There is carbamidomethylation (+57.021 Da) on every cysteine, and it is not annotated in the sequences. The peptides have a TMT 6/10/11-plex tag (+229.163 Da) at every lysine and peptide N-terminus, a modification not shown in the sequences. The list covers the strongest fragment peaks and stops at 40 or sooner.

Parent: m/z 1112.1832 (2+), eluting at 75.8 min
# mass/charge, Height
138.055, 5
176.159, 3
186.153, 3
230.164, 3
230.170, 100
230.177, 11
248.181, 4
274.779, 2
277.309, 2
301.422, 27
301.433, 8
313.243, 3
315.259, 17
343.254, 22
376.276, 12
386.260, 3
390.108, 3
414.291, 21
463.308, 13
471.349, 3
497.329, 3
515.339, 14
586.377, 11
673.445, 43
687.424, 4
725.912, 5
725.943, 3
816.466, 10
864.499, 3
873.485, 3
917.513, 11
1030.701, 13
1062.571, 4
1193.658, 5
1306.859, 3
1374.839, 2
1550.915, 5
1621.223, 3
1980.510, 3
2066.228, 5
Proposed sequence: LATATETYIKPISK, 99%
Mods: only the fixed ones; Molecular formula: C94[13C]12H178N19[15N]3O28; Error: +1.1 ppm; Share of listed intensity explained: 76%; Cleavages seen: 11 of 13; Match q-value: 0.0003; Taxon: Mus musculus; Neutral mass: 2222.352 Da; Order not shown by the fragments: Y8-I9, P11-I12
Assigned peaks: 376.276 [y1], 463.308 [y2], 673.445 [y4], 1030.701 [y5], 1306.859 [y7], 343.254 [b1], 414.291 [b2], 515.339 [b3], 586.377 [b4], 687.424 [b5], 816.466 [b6], 917.513 [b7], 1193.658 [b9], 1550.915 [b10], 497.329 [b3-H2O], 1062.571 [b8-H2O], 315.259 [a1], 471.349 [internal-IK], 230.170 [intact tag]

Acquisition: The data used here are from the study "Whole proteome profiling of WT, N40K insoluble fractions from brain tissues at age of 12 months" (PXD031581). Biological source: Mus musculus. Conditions of this sample: run type: fraction series; material: hippocampus; time: 12 months of age; extract: RIPA-insoluble fraction (8 M urea, 2% SDS); tmt mix: wild type and N40K transgenic; fraction: 29. The protease here was trypsin. Note that the data were acquired on Q Exactive HF with HCD fragmentation.